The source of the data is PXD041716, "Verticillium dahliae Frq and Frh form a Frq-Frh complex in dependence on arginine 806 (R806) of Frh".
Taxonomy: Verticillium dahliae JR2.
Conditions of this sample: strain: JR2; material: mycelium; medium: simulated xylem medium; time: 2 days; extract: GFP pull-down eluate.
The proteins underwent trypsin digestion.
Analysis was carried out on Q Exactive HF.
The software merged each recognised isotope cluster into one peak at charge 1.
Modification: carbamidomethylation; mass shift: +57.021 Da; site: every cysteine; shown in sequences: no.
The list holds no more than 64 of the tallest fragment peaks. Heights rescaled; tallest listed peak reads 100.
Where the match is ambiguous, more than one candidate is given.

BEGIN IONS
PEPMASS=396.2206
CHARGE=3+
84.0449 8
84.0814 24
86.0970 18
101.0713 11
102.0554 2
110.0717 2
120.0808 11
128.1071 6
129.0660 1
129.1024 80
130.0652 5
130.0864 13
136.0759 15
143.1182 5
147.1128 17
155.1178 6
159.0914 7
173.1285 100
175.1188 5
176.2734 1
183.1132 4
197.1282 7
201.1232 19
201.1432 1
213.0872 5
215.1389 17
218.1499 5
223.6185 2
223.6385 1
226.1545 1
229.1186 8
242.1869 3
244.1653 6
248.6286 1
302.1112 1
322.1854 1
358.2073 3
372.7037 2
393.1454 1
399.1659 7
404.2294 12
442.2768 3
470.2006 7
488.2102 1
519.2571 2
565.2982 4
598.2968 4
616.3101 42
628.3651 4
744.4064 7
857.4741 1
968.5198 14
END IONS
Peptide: TVEIKPDWAK
Confidence: 99%
Other possibilities: none
PTMs: none
Formula: C55H87N13O16
Error: +0.5 ppm
Share of listed intensity explained: 77%
Cleavages seen: 7 of 9
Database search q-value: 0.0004
Protein match: STI1 domain-containing protein (BJF96_g9530, A0A2J8DBF0)
Location: 64-73
Protein's organism: Verticillium dahliae
Measured neutral mass: 1185.640 Da
Residues the ladder does not order: T1-V2, E3-I4
Fragment assignments: 147.1128 y1, 218.1499 y2, 404.2294 y3, 519.2571 y4, 616.3101 y5, 744.4064 y6, 372.7037 y6²⁺, 201.1232 b2, 129.1024 y1-H2O, 130.0864 y1-NH3, 598.2968 y5-H2O, 968.5198 y8-H2O, 183.1132 b2-H2O, 173.1285 a2, 213.0872 int. PD, 226.1545 int. KP, 229.1186 int. VE, 242.1869 int. IK, 302.1112 int. DW, 399.1659 int. PDW, 470.2006 int. PDWA, 84.0449 Imm-E-H2O, 84.0814 Imm-K-NH3, 86.0970 Imm-L/I, 102.0554 Imm-E, 159.0914 Imm-W